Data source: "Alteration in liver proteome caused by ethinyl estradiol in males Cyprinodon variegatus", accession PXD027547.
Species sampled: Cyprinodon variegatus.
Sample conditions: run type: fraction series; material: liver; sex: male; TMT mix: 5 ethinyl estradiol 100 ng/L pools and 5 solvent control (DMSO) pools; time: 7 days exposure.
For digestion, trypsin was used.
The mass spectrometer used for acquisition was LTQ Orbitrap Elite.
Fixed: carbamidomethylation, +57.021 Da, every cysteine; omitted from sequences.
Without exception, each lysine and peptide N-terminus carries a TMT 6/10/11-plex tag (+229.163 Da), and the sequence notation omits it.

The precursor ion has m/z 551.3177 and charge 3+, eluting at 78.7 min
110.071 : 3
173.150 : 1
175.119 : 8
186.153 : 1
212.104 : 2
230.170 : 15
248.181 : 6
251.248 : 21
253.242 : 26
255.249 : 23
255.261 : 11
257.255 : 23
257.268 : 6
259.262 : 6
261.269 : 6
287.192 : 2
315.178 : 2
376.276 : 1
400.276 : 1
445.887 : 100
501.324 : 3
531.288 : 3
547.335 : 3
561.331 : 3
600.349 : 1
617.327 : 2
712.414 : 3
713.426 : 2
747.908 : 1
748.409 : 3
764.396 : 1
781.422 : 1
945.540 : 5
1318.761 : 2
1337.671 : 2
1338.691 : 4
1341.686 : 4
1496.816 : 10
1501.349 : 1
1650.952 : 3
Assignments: 175.119 = y1, 531.288 = y5, 287.192 = b1, 400.276 = b2, 617.327 = b4, 764.396 = b5, 561.331 = b6++, 315.178 = y3-H2O, 230.170 = tag ion
Best hit: GICGFKPTTGR, probability 0.90
Molecular formula: C67[13C]8H124N18[15N]2O19S; Calculated mass: 1650.9281 Da; Share of listed intensity explained: 11%; Bonds covered: 6 of 10; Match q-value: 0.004; Termini: one end was not made by the enzyme